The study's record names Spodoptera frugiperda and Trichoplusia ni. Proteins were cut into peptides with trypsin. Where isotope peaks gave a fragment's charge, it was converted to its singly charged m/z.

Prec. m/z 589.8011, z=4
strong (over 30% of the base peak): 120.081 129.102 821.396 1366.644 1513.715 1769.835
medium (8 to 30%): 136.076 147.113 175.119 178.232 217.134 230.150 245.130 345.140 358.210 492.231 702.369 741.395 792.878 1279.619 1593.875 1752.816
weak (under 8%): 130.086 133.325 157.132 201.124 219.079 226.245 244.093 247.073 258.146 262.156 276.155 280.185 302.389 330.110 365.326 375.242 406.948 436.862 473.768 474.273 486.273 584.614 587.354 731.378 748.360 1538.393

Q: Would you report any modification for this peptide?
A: No, none.

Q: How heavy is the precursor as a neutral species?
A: Neutral mass: 2355.175 Da; formula: (m/z − 1.00728) × 4.

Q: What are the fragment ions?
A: [(147.11, "y1"), (276.16, "y2"), (492.23, "y4"), (702.37, "y6"), (1279.62, "y10"), (1366.64, "y11"), (1513.72, "y12"), (792.88, "y13(2+)"), (821.40, "y14(2+)"), (1769.84, "y15"), (230.15, "b2"), (474.27, "b4"), (587.35, "b5"), (358.21, "b6(2+)"), (129.10, "y1-H2O"), (130.09, "y1-NH3"), (258.15, "y2-H2O"), (748.36, "y12-H2O(2+)"), (1752.82, "y15-NH3"), (201.12, "int(IS)"), (217.13, "int(PF-CO)"), (245.13, "int(PF)"), (486.27, "int(PFIQ)"), (120.08, "imm. F"), (136.08, "imm. Y")]

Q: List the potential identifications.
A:
#1 TKPFIQGAFSYEREPISEEK 0.99